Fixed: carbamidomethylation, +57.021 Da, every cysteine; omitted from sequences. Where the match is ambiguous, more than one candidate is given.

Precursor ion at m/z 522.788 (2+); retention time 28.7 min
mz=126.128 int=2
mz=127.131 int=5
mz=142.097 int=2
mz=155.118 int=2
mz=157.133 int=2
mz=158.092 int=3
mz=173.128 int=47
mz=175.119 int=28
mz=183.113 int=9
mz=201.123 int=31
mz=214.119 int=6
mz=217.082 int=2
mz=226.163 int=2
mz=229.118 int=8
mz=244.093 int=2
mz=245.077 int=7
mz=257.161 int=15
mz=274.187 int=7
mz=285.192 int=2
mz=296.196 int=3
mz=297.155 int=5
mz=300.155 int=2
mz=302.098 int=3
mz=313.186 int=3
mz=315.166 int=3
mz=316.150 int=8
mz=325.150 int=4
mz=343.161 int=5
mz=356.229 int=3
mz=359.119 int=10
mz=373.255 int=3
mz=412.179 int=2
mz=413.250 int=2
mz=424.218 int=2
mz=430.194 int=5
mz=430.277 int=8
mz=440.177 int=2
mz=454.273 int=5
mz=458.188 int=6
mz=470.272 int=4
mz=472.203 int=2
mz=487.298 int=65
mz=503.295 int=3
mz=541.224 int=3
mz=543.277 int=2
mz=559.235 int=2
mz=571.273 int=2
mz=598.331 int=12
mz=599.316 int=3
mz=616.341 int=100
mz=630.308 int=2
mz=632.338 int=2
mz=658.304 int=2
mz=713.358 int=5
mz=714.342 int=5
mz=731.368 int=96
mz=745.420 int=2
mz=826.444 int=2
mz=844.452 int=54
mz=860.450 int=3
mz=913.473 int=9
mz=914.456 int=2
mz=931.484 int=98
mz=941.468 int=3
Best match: ISLDEGGVVR
Estimated probability: 99%
Modified residues: none; Chemical formula: C44H77N13O16; Intensity explained: 89%; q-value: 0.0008; Protein: biotin carboxylase (KCV87_34620, A0AA45R489); Location: 581-590; Taxon: Actinosynnema pretiosum; Precursor neutral mass: 1043.561 Da
Peak assignments:
  158.09 y1-NH3
  173.13 a2
  175.12 y1
  183.11 b2-H2O
  201.12 b2
  214.12 internal GGV
  217.08 internal DE-CO
  229.12 internal LD
  244.09 internal EGG
  245.08 internal DE
  257.16 y2-NH3
  274.19 y2
  296.20 b3-H2O
  302.10 internal DEG
  313.19 internal GGVV
  316.15 internal SLD
  343.16 internal EGGV
  356.23 y3-NH3
  359.12 internal DEGG
  373.26 y3
  413.25 y4-NH3
  430.28 y4
  470.27 y5-NH3
  487.30 y5
  598.33 y6-H2O
  599.32 y6-NH3
  616.34 y6
  713.36 y7-H2O
  714.34 y7-NH3
  731.37 y7
  826.44 y8-H2O
  844.45 y8
  913.47 y9-H2O
  914.46 y9-NH3
  931.48 y9

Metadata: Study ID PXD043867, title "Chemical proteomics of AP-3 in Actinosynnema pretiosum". Source species: Actinosynnema pretiosum. The sample: strain: ATCC 31280; material: mycelium cell lysate; genotype: wild type; extract: photoaffinity probe pull-down, streptavidin enrichment; tmt mix: dead-YNE control probe (126) and QG-YNE AP-3 probe (127). The peptides result from digestion with trypsin. Which instrument and fragmentation? Orbitrap Fusion Lumos and HCD.